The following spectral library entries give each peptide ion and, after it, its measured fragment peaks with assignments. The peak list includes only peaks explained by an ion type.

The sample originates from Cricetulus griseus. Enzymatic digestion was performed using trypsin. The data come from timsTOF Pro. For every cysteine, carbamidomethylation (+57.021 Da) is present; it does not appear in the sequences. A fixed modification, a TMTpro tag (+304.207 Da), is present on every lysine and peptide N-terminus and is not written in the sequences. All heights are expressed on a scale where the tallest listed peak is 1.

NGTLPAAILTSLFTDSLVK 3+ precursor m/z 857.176
120.08 [0.21] [F immonium] 240.14 [0.11] [internal PAA] 353.22 [0.03] [internal LPAA] 451.32 [0.24] [y1]
550.39 [0.38] [y2] 559.31 [0.03] [b3-H2O] 577.33 [0.08] [b3] 662.41 [0.04] [a4]
663.47 [0.17] [y3] 672.40 [0.06] [b4-H2O] 690.41 [0.68] [b4] 750.50 [0.16] [y4]
787.47 [0.12] [b5] 865.53 [0.15] [y5] 929.54 [1.00] [b7] 966.58 [0.21] [y6]
1042.62 [0.57] [b8] 1113.65 [0.17] [y7] 1155.70 [0.25] [b9] 1256.75 [0.09] [b10]
1438.85 [0.04] [b12-H2O]
How sure: near certain